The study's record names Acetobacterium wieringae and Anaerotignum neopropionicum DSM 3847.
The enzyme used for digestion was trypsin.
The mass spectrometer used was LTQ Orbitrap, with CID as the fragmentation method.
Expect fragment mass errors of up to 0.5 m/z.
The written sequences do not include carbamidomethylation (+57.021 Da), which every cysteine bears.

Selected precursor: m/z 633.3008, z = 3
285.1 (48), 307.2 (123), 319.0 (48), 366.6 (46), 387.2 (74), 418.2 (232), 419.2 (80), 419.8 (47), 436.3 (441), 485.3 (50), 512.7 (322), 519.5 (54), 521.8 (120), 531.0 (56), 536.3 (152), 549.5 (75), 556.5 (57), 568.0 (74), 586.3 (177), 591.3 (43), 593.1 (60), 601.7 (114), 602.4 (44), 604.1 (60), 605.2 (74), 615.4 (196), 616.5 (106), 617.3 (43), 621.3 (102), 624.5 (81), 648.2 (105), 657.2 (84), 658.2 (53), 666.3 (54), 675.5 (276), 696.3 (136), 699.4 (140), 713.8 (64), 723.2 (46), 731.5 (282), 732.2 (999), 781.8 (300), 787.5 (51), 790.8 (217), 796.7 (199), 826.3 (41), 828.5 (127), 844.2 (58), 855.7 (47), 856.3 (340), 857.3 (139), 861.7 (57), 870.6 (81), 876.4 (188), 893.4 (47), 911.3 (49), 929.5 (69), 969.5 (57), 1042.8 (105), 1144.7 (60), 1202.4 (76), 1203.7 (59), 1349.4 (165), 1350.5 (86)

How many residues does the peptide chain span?
Length: 16 residues.

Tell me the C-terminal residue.
Residue: lysine (K).

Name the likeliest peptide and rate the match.
1. TGCPGLLETLCFLECK (confidence 99%)

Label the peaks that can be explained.
307.2  y2+
319.0  b3+
418.2  y3-H2O+
436.3  y3+
485.3  y7++
512.7  b10-H2O++
521.8  b10++
549.5  y4+
586.3  b6+
591.3  y9-H2O++
601.7  b11++
657.2  y10++
666.3  b12-H2O++
675.5  b12++
696.3  y5+
699.4  b7+
732.2  b13++
787.5  b14-H2O++
790.8  y13++
796.7  b14++
828.5  b8+
856.3  y6+
857.3  y6+ 13C
870.6  y14++
876.4  b15++
929.5  b9+
969.5  y7+
1202.4  b11+

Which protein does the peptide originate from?
Flavin reductase (FXB42_07425, A0A5D0WNT1, Acetobacterium wieringae), residues 195 to 210; number of other genes with the same peptide: 1.

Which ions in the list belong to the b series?
b3, b6, b7, b8, b9, b10, b11, b12, b13, b14 and b15.

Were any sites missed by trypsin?
Missed sites: 0.